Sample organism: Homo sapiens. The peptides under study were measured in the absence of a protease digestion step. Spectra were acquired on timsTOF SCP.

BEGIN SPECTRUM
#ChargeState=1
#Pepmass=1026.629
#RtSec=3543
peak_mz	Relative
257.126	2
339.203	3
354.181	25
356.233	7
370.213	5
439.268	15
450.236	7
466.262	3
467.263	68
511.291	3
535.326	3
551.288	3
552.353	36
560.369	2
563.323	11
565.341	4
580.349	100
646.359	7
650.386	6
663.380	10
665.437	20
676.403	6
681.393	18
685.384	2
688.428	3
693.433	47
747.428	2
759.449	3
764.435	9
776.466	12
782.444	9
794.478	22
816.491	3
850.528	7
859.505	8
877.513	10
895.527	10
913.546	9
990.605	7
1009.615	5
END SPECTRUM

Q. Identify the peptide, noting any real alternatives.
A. IPQQLLTTL [near certain, 99%]

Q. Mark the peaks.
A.
  257.126 int QQ
  339.203 b3+
  354.181 int PQQ
  370.213 int QQL
  439.268 a4+
  450.236 b4-NH3+
  467.263 b4+
  552.353 a5+
  560.369 y5+
  563.323 b5-NH3+
  580.349 b5+
  665.437 a6+
  676.403 b6-NH3+
  681.393 int PQQLLT
  688.428 y6+
  693.433 b6+
  776.466 b7-H2O+
  794.478 b7+
  816.491 y7+
  877.513 b8-H2O+
  895.527 b8+
  913.546 y8+

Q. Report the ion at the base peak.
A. m/z: 580.349 | Ion: b5+ | Description: the first 5 residues (IPQQL), charge 1+

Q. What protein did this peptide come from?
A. Mediator of RNA polymerase II transcription subunit 25 (MED25, Q71SY5), residues 453 to 461 (not unique: other genes encoding it, 1).

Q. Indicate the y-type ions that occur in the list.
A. y5, y6, y7 and y8.

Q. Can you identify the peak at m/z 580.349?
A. You are looking at b5+ at m/z 580.349, which corresponds to the first 5 residues (IPQQL), charge 1+.